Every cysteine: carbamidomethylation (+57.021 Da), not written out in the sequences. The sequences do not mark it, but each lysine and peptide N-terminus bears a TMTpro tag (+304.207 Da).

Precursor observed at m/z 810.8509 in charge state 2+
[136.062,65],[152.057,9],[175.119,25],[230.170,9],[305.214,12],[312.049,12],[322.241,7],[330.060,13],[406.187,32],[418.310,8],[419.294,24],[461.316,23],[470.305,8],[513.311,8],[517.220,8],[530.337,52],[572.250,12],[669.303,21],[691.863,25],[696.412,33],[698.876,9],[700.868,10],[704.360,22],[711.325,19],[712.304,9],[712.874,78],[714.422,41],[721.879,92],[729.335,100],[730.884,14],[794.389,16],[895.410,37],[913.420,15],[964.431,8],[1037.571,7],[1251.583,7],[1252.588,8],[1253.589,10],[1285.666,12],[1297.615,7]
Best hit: RS(ph)PS(ph)PPEACR (99%)
Mods: phosphorylation on S2 and phosphorylation on S4; Precursor error: +1.2 ppm; Bond coverage: 4 of 9; Protein match: Interferon regulatory factor 8 (Irf8, P23611); Residues: 161-170; Neutral mass: 1619.687 Da
Peaks accounted for: 175.119 y_1 | 305.214 whole tag | 406.187 y_3 | 461.316 b_1 | 517.220 y_4-18 | 530.337 b_2-98 | 711.325 y_6-18 | 712.304 y_6-17 | 729.335 y_6 | 794.389 b_4-98 | 895.410 y_8-98

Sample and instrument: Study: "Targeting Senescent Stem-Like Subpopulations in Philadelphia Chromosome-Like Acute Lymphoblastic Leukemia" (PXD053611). The sample is from Mus musculus. The study looks for mechanisms of therapeutic escape in CRLF2-rearranged Ph-like acute lymphoblastic leukemia patient-derived xenografts treated in vivo with the JAK inhibitor ruxolitinib. Leukemia cells harvested at five treatment timepoints from two xenograft models were combined in one TMT16 phosphoproteomics pool. The pool was fractionated, and each run is one fraction. The sample: run type: fraction series; material: leukemia cells from xenograft; health: CRLF2-rearranged Ph-like B-cell acute lymphoblastic leukemia; treatment: ruxolitinib in vivo; extract: TiO2 phosphopeptide enrichment; mixed channels: ruxolitinib 0, 3, 7, 28, 56 days in two xenograft models; fraction: 7. Digest: trypsin. Spectra from Q Exactive HF, fragmentation method HCD.